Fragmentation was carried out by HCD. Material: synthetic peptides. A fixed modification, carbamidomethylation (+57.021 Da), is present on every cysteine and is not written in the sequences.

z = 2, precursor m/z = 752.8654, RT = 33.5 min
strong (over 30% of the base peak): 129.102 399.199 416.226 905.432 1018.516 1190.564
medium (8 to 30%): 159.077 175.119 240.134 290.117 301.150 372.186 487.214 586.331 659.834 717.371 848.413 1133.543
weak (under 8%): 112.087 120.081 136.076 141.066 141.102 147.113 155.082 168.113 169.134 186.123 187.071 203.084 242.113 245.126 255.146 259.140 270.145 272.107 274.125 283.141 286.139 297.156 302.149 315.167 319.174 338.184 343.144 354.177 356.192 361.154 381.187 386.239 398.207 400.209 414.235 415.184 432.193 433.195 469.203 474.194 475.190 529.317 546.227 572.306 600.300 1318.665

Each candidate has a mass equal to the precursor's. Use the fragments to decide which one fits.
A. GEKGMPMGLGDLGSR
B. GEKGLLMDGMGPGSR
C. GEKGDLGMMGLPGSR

Answer: C
Matched fragment ions of the b and y series: 9 for A, 10 for B and 17 for C.

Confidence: 99%
Interpreted peaks:
- y1, 175.119
- y3, 319.174
- y4, 416.226
- y6, 586.331
- y7, 717.371
- y8, 848.413
- y9, 905.432
- y10, 1018.516
- y11, 1133.543
- y12, 1190.564
- y13, 1318.665
- y13++, 659.834
- b2, 187.071
- b3, 315.167
- b4, 372.186
- b5, 487.214
- b6, 600.300
- y2-NH3, 245.126
- y3-NH3, 302.149
- y4-NH3, 399.199
- b3-H2O, 297.156
- b4-H2O, 354.177
- b5-H2O, 469.203
- a2, 159.077
- a6, 572.306
- internal-PG, 155.082
- internal-KG, 186.123
- internal-PGS, 242.113
- internal-GDL, 286.139
- internal-KGD, 301.150
- internal-KGDL, 414.235
- internal-LGMM, 433.195
- immonium R-NH3, 112.087